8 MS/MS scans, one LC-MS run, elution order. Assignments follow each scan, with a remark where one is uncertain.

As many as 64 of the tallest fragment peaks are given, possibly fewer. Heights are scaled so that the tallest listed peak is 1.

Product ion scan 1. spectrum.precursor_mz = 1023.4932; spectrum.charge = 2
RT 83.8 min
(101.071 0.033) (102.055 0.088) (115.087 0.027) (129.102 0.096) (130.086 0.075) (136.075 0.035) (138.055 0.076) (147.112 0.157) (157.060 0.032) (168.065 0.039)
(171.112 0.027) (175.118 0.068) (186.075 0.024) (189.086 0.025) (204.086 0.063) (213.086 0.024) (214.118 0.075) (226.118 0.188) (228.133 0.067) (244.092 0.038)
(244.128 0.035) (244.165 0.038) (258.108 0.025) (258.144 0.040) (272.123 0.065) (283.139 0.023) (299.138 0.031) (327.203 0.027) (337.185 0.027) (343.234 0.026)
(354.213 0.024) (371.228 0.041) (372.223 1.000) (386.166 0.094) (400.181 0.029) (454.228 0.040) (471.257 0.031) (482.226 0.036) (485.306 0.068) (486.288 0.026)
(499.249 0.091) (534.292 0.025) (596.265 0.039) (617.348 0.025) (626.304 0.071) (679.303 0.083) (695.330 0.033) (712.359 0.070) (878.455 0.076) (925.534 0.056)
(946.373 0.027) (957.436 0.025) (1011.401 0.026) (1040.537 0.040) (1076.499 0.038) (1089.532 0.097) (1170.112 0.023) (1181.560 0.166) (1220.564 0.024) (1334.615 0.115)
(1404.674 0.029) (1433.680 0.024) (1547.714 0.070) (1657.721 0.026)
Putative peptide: GDVNLNVNMGSNSQMIPQK
Assignment confidence: near certain
Elemental formula: C83H140N26O30S2 | Share of listed intensity explained: 64% | Species: Homo sapiens
Labelled peaks: 101.071 is Imm-Q, 129.102 is y1-H2O, 130.086 is y1-NH3, 147.112 is y1, 214.118 is int. VN, 226.118 is int. PQ, 228.133 is int. NL, 244.128 is a3, 258.144 is y2-NH3, 272.123 is b3, 327.203 is int. VNL, 354.213 is y3-H2O, 372.223 is y3, 386.166 is b4, 471.257 is a5, 482.226 is b5-NH3, 485.306 is y4, 499.249 is b5, 596.265 is b6-NH3, 695.330 is b7-NH3, 712.359 is b7, 957.436 is b9, 1089.532 is y10, 1220.564 is y11, 1334.615 is y12, 1433.680 is y13, 1547.714 is y14, 1657.721 is b16-NH3

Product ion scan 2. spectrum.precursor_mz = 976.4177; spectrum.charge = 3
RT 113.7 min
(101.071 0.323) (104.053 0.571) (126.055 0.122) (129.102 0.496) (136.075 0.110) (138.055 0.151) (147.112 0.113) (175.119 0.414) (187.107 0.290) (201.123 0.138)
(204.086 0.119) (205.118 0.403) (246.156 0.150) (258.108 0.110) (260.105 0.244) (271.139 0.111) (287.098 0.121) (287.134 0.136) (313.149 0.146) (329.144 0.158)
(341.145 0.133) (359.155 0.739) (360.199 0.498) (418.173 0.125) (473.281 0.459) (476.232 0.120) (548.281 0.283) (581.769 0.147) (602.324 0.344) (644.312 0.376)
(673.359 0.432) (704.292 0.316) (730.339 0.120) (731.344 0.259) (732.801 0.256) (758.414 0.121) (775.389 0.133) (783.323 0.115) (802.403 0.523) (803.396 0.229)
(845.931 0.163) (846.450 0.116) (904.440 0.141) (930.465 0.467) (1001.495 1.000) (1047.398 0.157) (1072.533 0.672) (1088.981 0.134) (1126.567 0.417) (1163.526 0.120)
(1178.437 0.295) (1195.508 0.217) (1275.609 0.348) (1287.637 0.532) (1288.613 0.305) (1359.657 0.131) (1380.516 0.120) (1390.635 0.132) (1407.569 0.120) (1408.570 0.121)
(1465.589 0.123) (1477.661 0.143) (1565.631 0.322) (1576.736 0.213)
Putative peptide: KQDDADQDMMMAGMASQAAQEAEINAR via the M+1 peak
Assignment confidence: very likely
Elemental formula: C114H188N36O46S4 | Share of listed intensity explained: 50% | Species: Homo sapiens
Labelled peaks: 101.071 is Imm-Q, 104.053 is Imm-M, 175.119 is y1, 246.156 is y2, 258.108 is int. QE, 260.105 is int. MAG, 271.139 is int. QAA, 287.134 is int. ASQ, 329.144 is int. AQE, 360.199 is y3, 418.173 is int. MASQ, 473.281 is y4, 602.324 is y5, 644.312 is y12^2, 673.359 is y6, 783.323 is b7-H2O, 802.403 is y7, 930.465 is y8, 1001.495 is y9, 1047.398 is b9, 1072.533 is y10, 1178.437 is b10, 1287.637 is y12, 1380.516 is b12

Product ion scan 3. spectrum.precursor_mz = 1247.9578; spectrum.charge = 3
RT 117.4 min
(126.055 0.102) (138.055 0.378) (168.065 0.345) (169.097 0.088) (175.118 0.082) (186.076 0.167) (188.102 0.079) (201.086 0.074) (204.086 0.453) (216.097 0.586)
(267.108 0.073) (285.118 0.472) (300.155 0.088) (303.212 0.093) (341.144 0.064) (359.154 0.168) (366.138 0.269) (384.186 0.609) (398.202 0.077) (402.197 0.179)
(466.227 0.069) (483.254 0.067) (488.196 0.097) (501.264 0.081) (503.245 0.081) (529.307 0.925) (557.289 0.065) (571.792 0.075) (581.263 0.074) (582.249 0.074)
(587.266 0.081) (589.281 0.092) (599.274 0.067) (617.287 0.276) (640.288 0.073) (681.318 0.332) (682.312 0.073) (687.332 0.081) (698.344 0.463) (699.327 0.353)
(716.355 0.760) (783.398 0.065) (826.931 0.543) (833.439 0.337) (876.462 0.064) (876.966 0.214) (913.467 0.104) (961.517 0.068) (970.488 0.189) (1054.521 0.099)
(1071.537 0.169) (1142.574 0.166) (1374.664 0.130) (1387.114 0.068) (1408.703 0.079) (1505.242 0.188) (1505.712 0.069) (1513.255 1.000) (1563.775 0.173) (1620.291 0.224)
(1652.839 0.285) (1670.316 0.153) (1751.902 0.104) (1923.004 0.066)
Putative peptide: NTSVTNVPNMSQMQTSVGIVPTQAIATGPTADPEKR via the M+1 peak
Assignment confidence: very likely
Elemental formula: C156H262N46O56S2 | Share of listed intensity explained: 61% | Species: Homo sapiens
Labelled peaks: 175.118 is y1, 188.102 is a2, 216.097 is b2, 285.118 is b3-H2O, 303.212 is y2, 384.186 is b4-H2O, 398.202 is int. PTQA, 402.197 is b4, 503.245 is b5, 529.307 is y4, 571.792 is y11^2, 599.274 is b6-H2O, 617.287 is b6, 698.344 is b7-H2O, 699.327 is b7-NH3, 716.355 is b7, 826.931 is y16^2, 876.462 is y17^2, 876.966 is y17^2+i, 913.467 is y8, 961.517 is y19^2, 970.488 is y9, 1054.521 is y10-NH3, 1071.537 is y10, 1142.574 is y11, 1513.255 is y29^2, 1652.839 is y16

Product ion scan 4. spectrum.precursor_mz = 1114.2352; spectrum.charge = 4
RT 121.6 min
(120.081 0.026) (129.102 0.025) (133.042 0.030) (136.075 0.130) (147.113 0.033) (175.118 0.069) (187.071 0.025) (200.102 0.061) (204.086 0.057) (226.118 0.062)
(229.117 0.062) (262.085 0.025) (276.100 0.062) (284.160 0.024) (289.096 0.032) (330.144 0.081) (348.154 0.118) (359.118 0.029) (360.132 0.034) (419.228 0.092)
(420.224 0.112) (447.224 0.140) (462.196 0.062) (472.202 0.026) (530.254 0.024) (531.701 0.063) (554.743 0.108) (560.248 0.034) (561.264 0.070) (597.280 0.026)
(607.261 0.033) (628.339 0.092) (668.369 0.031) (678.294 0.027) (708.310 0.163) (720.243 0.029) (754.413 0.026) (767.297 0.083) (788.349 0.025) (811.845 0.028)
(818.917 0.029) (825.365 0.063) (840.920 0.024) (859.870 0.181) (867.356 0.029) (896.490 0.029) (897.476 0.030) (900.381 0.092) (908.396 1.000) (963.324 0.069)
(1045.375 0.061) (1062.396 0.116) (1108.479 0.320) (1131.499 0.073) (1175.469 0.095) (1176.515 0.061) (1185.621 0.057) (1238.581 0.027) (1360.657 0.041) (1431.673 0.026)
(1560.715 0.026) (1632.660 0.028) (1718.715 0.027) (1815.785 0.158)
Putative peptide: QC(cam)AC(cam)AEDQVLDADGVTC(cam)LANPSYVPPPQC(cam)QPGEFAC(cam)ANSR via the M+1 peak
Assignment confidence: very likely
Elemental formula: C183H282N54O66S5 | Share of listed intensity explained: 73% | Species: Homo sapiens
Labelled peaks: 120.081 is Imm-F, 133.042 is Imm-C(cam), 136.075 is Imm-Y, 175.118 is y1, 187.071 is int. DA, 226.118 is int. PQ, 229.117 is int. LD, 262.085 is int. TC(cam), 289.096 is b2, 330.144 is int. PSY-H2O, 348.154 is int. PSY, 359.118 is int. DADG, 360.132 is b3, 420.224 is int. PPPQ, 447.224 is y4, 462.196 is int. NPSY, 472.202 is int. EDQV, 554.743 is y10^2, 607.261 is y5, 678.294 is y6, 708.310 is int. PPPQC(cam)Q, 720.243 is b6, 825.365 is y7, 859.870 is y15^2, 908.396 is y16^2, 963.324 is b8, 1045.375 is b9-NH3, 1062.396 is b9, 1108.479 is y10, 1131.499 is y20^2, 1175.469 is b10, 1632.660 is b15, 1815.785 is y16

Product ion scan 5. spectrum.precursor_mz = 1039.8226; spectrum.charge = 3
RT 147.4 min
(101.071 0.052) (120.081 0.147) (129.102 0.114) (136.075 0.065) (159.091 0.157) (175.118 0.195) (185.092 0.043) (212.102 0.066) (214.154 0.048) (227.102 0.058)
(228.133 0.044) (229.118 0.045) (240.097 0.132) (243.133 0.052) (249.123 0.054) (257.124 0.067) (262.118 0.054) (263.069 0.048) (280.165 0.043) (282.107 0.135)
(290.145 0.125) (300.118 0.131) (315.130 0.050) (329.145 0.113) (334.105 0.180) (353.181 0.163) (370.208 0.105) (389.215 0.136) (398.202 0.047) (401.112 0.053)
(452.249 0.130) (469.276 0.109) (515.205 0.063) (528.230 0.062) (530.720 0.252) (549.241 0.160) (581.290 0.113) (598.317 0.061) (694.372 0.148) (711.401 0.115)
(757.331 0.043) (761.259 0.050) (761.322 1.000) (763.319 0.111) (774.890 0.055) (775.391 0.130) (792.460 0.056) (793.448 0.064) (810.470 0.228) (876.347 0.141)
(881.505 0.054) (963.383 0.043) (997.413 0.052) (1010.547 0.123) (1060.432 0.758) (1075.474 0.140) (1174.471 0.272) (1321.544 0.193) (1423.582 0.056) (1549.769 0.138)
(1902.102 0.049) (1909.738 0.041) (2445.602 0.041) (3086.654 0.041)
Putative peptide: QQLVELVAEQADLEQTFNPSDPDC(cam)VDR via the M+1 peak
Assignment confidence: very likely
Elemental formula: C131H206N36O50S | Share of listed intensity explained: 77% | Species: Homo sapiens
Labelled peaks: 101.071 is a1, 120.081 is Imm-F, 175.118 is y1, 185.092 is int. PS, 212.102 is int. NP, 229.118 is int. VE, 240.097 is b2-NH3, 243.133 is int. EL, 249.123 is int. TF, 257.124 is b2, 262.118 is int. FN, 282.107 is int. PSD-H2O, 290.145 is y2, 300.118 is int. PSD, 315.130 is int. QAD, 329.145 is int. AEQ, 353.181 is b3-NH3, 370.208 is b3, 389.215 is y3, 452.249 is b4-NH3, 469.276 is b4, 530.720 is y9^2, 549.241 is y4, 581.290 is b5-NH3, 598.317 is b5, 694.372 is b6-NH3, 711.401 is b6, 761.322 is y6, 792.460 is b7-H2O, 793.448 is b7-NH3, 810.470 is b7, 876.347 is y7, 881.505 is b8, 963.383 is y8, 1010.547 is b9, 1060.432 is y9, 1174.471 is y10, 1321.544 is y11, 1549.769 is b14-NH3

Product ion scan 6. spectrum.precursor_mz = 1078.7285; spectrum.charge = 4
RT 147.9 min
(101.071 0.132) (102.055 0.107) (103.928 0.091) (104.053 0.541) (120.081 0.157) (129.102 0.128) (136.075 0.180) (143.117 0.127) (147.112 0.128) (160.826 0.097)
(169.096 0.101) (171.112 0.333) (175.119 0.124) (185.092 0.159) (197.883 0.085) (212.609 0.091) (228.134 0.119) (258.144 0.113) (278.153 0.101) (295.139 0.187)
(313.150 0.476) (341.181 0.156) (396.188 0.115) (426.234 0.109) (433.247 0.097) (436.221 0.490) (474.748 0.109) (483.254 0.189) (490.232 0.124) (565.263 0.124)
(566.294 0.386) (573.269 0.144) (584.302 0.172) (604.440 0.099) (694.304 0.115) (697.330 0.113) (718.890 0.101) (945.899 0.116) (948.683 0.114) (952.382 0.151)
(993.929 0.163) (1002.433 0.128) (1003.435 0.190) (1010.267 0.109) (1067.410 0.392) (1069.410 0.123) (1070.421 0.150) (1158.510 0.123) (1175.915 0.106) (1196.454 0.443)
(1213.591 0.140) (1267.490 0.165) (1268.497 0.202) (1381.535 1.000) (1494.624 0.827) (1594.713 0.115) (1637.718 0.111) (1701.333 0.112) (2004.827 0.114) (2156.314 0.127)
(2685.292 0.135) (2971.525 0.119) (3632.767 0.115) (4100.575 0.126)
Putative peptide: VASTMTDGANTMIEHDDTLPSQLGTMVINAEDEEEEGTMK via the M+1 peak
Assignment confidence: very likely
Elemental formula: C175H284N46O72S4 | Share of listed intensity explained: 67% | Species: Homo sapiens
Labelled peaks: 101.071 is Imm-Q, 102.055 is Imm-E, 104.053 is Imm-M, 129.102 is y1-H2O, 143.117 is a2, 147.112 is y1, 171.112 is b2, 185.092 is int. PS, 228.134 is int. IN, 258.144 is b3, 278.153 is y2, 295.139 is int. PSQ-H2O, 313.150 is int. PSQ, 341.181 is b4-H2O, 426.234 is int. LPSQ, 436.221 is y4, 483.254 is int. PSQLG, 490.232 is b5, 565.263 is y5, 573.269 is b6-H2O, 584.302 is int. PSQLGT, 694.304 is y6, 945.899 is b18^2, 952.382 is y8, 993.929 is b19-NH3^2, 1002.433 is b19^2, 1067.410 is y9, 1158.510 is b22^2, 1196.454 is y10, 1267.490 is y11, 1268.497 is y11+i, 1381.535 is y12, 1494.624 is y13

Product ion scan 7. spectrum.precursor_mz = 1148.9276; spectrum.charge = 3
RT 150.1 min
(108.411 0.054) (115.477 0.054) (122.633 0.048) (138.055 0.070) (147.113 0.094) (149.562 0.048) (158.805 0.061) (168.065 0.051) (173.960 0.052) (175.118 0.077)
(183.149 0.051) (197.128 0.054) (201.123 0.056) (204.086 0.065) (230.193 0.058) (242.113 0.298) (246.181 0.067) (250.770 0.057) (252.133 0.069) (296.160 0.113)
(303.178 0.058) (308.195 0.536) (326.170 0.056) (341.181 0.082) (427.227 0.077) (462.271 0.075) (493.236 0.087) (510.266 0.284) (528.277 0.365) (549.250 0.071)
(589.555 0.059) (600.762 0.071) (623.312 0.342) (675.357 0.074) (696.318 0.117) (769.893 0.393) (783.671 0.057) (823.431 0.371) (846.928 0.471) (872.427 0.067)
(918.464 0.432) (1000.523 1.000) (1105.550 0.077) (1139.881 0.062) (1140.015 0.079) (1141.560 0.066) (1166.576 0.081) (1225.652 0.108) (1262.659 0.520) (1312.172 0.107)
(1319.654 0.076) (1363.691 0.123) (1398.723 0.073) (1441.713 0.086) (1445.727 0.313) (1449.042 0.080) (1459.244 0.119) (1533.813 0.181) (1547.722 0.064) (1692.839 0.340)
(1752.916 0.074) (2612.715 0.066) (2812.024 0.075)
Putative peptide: AAGQVTPPTPPQTAQPPLPGPPPAAVEMAMQIQR
Assignment confidence: very likely
Elemental formula: C152H246N42O45S2 | Share of listed intensity explained: 57% | Species: Homo sapiens
Labelled peaks: 175.118 is y1, 201.123 is int. VT, 252.133 is int. PGP, 296.160 is int. TPP, 303.178 is y2, 308.195 is int. PPL, 427.227 is b5, 462.271 is int. PPLPG, 510.266 is b6-H2O, 528.277 is b6, 623.312 is int. PPQTAQ, 675.357 is y5, 769.893 is y14^2, 823.431 is b9, 846.928 is y16^2, 1000.523 is y19^2, 1105.550 is y9, 1441.713 is y13, 1445.727 is b15, 1459.244 is y28^2, 1692.839 is y16, 1752.916 is b18
Likely also present: DGNDYSLGLTPTGVLVFEGDTK, charge 2, m/z 1149.56; its peaks: 147.113 is y1, 549.250 is y5, 696.318 is y6, 1262.659 is y12, 1533.813 is y15

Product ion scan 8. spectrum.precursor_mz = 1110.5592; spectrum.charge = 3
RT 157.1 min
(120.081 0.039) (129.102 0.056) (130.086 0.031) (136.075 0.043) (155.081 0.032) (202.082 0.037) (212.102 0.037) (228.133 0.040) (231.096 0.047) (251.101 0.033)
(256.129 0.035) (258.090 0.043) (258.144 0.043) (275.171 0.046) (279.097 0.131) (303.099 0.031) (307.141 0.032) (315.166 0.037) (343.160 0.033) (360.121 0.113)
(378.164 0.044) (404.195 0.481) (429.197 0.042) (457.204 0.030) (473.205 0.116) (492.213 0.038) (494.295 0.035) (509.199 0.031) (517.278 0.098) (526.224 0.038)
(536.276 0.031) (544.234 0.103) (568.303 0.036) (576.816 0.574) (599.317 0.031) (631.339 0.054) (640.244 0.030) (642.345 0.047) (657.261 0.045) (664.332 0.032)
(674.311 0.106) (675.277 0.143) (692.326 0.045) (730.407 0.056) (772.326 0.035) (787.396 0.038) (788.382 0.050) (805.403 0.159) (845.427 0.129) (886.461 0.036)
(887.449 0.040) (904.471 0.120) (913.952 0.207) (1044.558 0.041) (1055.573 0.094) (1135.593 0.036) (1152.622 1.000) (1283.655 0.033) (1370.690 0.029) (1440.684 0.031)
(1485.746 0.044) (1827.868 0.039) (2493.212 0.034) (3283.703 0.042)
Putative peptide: DYVNSLLVQ(deam)GGVGSLPGTSNSMPPLDVENIQK
Assignment confidence: toss-up
Other possibilities: DYVNSLLVQGGVGSLPGTSNSMPPLDVENIQK via the M+1 peak (long shot)
Species: Homo sapiens
Labelled peaks (top candidate): 129.102 is y1-H2O, 130.086 is y1-NH3, 136.075 is Imm-Y, 155.081 is int. PG, 202.082 is int. NS, 228.133 is int. NI, 251.101 is a2, 256.129 is int. PGT, 258.144 is y2-NH3, 275.171 is y2, 279.097 is b2, 315.166 is int. NSL, 343.160 is int. VEN, 378.164 is b3, 457.204 is int. PGTSN, 492.213 is b4, 544.234 is int. PGTSNS, 568.303 is y10-NH3^2, 576.816 is y10^2, 631.339 is y5, 642.345 is y11^2, 664.332 is a6, 674.311 is b6-H2O, 692.326 is b6, 730.407 is y6, 787.396 is b7-H2O, 788.382 is b7-NH3, 805.403 is b7, 845.427 is y7, 886.461 is b8-H2O, 887.449 is b8-NH3, 904.471 is b8, 913.952 is y17^2, 1055.573 is y9, 1135.593 is y10-NH3, 1152.622 is y10, 1283.655 is y11, 1370.690 is y12, 1485.746 is b15-H2O

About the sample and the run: The biological material was derived from Homo sapiens. Sample conditions: method: strong cation exchange fractionation; extract: strong cation exchange peptide fraction; fraction: SCX fraction 3. Protease: trypsin. Dissociation method: HCD.